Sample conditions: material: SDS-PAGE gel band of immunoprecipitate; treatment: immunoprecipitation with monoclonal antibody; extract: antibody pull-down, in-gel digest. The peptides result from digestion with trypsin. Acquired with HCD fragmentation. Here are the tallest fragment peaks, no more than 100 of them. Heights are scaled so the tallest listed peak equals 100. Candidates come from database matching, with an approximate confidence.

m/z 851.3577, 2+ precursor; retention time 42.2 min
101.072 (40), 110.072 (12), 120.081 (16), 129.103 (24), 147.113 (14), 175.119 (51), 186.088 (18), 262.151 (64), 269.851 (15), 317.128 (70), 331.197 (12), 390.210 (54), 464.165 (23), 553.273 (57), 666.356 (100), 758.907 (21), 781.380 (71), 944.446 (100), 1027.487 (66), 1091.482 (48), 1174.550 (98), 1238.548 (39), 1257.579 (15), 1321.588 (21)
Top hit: MGQM[Oxidation]FM[Oxidation]YDLYQSR, 0.98
Modifications: oxidation on M4 and oxidation on M6 | Elemental formula: C73H108N18O23S3 | Monoisotopic mass: 1700.6997 Da | Intensity explained: 89% | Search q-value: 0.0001 | Observed mass: 1700.701 Da | Residues the ladder does not order: M1-Q3
Assignments: 101.072 -> imm Q, 120.081 -> imm F, 175.119 -> y1, 186.088 -> int GQ, 262.151 -> y2, 317.128 -> b3, 390.210 -> y3, 464.165 -> b4, 553.273 -> y4, 666.356 -> y5, 781.380 -> y6, 944.446 -> y7, 1027.487 -> y8-64, 1091.482 -> y8, 1174.550 -> y9-64, 1238.548 -> y9, 1321.588 -> y10-64